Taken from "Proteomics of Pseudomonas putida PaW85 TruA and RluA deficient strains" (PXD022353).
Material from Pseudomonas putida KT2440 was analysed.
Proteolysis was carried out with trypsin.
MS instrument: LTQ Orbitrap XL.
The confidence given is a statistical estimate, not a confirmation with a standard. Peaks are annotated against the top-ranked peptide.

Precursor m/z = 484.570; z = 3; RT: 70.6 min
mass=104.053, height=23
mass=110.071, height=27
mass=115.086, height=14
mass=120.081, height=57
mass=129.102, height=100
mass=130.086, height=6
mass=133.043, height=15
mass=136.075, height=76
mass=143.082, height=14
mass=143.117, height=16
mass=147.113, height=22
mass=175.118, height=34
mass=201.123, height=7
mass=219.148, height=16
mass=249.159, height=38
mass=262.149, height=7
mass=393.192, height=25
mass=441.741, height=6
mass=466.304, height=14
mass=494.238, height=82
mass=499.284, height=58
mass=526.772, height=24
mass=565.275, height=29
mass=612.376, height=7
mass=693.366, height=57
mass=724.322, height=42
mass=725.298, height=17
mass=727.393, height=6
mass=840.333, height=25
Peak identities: 175.118: y1 +R, 262.149: y2 +S, 393.192: y3 +M, 494.238: y4 +T, 565.275: y5 +A, 725.298: y6 +C[Carbamidomethyl], 840.333: y7 +D, 499.284: b5, 612.376: b6 +I, 727.393: b7 +D, 104.053: imm(M), 133.043: imm(C(cam))
Putative IDs:
  KAAEVIDC[Carbamidomethyl]ATMSR (0.99)
Mods: carbamidomethylation on C8 | Molecular formula: C58H102N18O21S2 | Cleavages seen: 8 of 12 | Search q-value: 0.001 | Protein: Isocitrate dehydrogenase [NADP] (idh, Q88FS1) | Organism: Pseudomonas putida | Specificity: one end was not made by the enzyme